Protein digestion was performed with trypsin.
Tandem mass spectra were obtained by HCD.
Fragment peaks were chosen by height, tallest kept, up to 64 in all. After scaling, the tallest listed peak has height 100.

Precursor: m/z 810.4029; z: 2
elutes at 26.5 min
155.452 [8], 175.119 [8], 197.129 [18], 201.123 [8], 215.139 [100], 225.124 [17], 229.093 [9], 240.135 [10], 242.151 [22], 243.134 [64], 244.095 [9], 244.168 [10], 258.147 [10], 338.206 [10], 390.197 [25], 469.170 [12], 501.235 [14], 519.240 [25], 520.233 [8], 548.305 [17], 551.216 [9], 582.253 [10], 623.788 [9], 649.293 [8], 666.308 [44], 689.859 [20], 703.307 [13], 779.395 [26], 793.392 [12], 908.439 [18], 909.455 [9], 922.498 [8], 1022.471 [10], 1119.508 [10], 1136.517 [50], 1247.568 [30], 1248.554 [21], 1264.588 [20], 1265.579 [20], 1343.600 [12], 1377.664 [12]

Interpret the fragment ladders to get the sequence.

Precursor (2+) at m/z 810.4029: neutral mass 1618.791 Da.

y series | from C-terminus | start H2O + H+ (19.018):
y? 390.197: +371.179 = a gap that this step does not resolve
y? 519.240: +129.043 = E
y? 666.308: +147.068 = F
y? 779.395: +113.087 = L/I
y? 908.439: +129.044 = E
y? 1022.471: +114.032 = N
y? 1136.517: +114.046 = N
y? 1264.588: +128.071 = Q
y? 1377.664: +113.076 = L/I
What is left from the last y ion to MH+: 242.13 = a gap, perhaps E + L/I, or K + N

These steps get as far as <gap 242.13>LQNNELFE<gap 371.179>, leaving the gaps open. L = Leu or Ile.

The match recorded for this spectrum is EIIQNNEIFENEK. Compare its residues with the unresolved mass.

242.13 = EI (calculated 242.127)
371.179 = NEK (calculated 371.180)
The whole peptide comes to 1618.784 Da, against 1618.791 measured.

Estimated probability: 99%
Marked peaks: 215.139 a2, 243.134 b2, 1136.517 y9, 666.308 y5, 1247.568 y10-17, 779.395 y6, 519.240 y4, 390.197 y3, 242.151 int(IQ), 1264.588 y10, 908.439 y7, 225.124 b2-18, 501.235 y4-18, 1377.664 y11, 1022.471 y8, 258.147 y2-18, 338.206 b3-18, 1119.508 y9-17, 244.095 int(NE), 623.788 y10-18^2+, 229.093 int(NN), 649.293 y5-17